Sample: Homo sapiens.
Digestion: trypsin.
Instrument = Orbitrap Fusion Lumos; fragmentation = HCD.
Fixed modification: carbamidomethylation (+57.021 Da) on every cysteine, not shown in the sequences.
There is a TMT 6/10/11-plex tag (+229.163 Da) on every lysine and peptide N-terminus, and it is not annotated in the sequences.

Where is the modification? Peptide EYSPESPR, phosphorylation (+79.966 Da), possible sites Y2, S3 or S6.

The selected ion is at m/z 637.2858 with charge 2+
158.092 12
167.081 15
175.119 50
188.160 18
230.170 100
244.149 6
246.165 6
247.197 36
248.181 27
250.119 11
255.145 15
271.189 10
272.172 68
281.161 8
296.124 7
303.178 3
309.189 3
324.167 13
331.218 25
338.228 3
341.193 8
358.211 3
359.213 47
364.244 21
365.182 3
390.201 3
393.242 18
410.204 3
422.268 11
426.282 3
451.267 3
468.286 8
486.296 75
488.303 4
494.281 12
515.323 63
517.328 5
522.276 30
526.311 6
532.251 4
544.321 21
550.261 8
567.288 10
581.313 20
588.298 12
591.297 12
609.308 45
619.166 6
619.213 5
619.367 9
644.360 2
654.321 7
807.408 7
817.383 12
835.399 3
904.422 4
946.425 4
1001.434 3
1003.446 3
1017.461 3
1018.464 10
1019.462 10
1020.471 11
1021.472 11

The site is S6, and the peptide is written EYSPES(ph)PR. Ion evidence (b(3) at 609.308 and b(5) at 835.399) fits S6, not S3. The ions b(2) at 522.276, b(3) at 609.308 and b(5) at 835.399 fit S6 and not Y2.

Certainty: confident
Fragment assignments: {"158.092": "y(1)-NH3", "175.119": "y(1)", "230.170": "tag ion", "255.145": "y(2)-NH3", "272.172": "y(2)", "331.218": "a(1)", "341.193": "y(3)-H3PO4", "359.213": "b(1)", "494.281": "a(2)", "522.276": "b(2)", "567.288": "y(5)-H3PO4", "581.313": "a(3)", "588.298": "precursor-H3PO4(2+)", "591.297": "b(3)-H2O", "609.308": "b(3)", "654.321": "y(6)-H3PO4", "807.408": "a(5)", "835.399": "b(5)", "904.422": "b(6)-H3PO4"}